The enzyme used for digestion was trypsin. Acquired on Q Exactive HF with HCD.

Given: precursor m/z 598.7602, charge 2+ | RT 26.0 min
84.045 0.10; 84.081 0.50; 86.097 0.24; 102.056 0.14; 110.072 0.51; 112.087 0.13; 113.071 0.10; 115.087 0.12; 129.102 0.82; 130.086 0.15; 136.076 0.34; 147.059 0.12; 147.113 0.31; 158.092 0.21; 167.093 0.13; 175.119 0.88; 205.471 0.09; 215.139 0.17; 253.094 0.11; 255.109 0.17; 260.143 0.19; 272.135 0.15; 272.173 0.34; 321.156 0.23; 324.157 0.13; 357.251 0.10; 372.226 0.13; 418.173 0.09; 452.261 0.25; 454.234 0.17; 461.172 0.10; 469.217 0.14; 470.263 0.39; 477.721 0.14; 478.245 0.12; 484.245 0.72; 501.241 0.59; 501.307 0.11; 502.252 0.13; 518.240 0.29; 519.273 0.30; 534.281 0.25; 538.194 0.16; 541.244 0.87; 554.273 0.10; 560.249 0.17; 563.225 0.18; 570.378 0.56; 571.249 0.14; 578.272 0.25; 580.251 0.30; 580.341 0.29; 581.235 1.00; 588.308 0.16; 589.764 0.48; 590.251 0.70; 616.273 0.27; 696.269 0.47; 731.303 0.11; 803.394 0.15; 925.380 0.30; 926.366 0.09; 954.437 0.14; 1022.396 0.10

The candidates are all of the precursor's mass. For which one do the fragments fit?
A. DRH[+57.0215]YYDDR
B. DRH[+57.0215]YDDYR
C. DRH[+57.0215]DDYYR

C.

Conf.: 90%
Assigned peaks: 110.072 -> imm. H, 112.087 -> imm. R-NH3, 136.076 -> imm. Y, 158.092 -> y1-NH3, 175.119 -> y1, 255.109 -> b2-NH3, 272.135 -> b2, 321.156 -> y2-NH3, 501.241 -> y3, 541.244 -> y7^2+, 616.273 -> y4, 696.269 -> b5, 731.303 -> y5, 925.380 -> y6, 1022.396 -> b7